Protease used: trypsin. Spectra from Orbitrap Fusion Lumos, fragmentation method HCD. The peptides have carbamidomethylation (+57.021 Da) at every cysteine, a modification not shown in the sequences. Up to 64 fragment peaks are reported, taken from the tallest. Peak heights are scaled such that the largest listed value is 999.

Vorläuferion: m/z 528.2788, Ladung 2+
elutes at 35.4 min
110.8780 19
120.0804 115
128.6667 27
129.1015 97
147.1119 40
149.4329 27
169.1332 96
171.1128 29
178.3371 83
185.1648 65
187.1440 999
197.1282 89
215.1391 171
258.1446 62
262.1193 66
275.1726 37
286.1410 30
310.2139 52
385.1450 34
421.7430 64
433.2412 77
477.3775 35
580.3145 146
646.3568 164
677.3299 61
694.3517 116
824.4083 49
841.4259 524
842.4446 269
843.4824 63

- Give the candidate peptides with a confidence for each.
  TIFNFGTQK (99%)

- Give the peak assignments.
  - 120.0804: immonium F
- 129.1015: y1-18
- 147.1119: y1
- 187.1440: a2
- 197.1282: b2-18
- 215.1391: b2
- 258.1446: y2-17
- 262.1193: internal FN
- 275.1726: y2
- 433.2412: y4
- 580.3145: y5
- 677.3299: y6-17
- 694.3517: y6
- 824.4083: y7-17
- 841.4259: y7

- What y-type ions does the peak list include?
  y1, y2, y4, y5, y6 and y7.

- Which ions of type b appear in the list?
  b2.

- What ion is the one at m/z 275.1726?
  Peak at m/z 275.1726, assigned y2: the last 2 residues (QK), charge 1+.

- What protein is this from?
  Pyrophosphate-energized vacuolar membrane proton pump 1 (AVP1, P31414), residues 393 to 401 (shared; other genes: 1).